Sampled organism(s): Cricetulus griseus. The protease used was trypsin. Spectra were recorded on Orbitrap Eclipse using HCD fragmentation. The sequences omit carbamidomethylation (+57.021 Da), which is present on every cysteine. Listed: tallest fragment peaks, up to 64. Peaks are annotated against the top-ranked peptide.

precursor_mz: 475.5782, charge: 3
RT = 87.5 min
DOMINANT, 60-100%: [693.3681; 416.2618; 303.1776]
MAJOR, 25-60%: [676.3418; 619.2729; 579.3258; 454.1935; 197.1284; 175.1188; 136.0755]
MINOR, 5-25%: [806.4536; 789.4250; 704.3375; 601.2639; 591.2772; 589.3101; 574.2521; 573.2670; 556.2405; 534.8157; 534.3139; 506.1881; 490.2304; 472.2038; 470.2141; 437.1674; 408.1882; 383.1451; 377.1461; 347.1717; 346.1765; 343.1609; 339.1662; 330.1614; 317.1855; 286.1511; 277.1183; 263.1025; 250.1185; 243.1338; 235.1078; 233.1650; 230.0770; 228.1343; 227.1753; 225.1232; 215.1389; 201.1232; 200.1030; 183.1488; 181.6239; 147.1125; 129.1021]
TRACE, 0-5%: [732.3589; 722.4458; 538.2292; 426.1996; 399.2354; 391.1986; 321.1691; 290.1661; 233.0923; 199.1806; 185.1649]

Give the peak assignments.
y1 +R	175.1188
y2 +Q	303.1776
y3 +L	416.2618
y4 +Y	579.3258
y4(2+)	290.1661
y5 +N	693.3681
y6 +I	806.4536
b2 +EL	243.1338
b4 +ND	472.2038
b5 +F	619.2729
b6 +I	732.3589
y2-17	286.1511
y3-17	399.2354
y5-17	676.3418
y6-17	789.4250
b2-18	225.1232
b3-18	339.1662
b4-18	454.1935
b5-18	601.2639
a2	215.1389
a5	591.2772
int(LN)	228.1343
int(ND)	230.0770
int(DF-28)	235.1078
int(DF)	263.1025
int(LND)	343.1609
int(NDF)	377.1461
int(INY)	391.1986
int(LNDF)	490.2304
immonium Y	136.0755

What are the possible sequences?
{"ELNDFINYLQR": "99%"}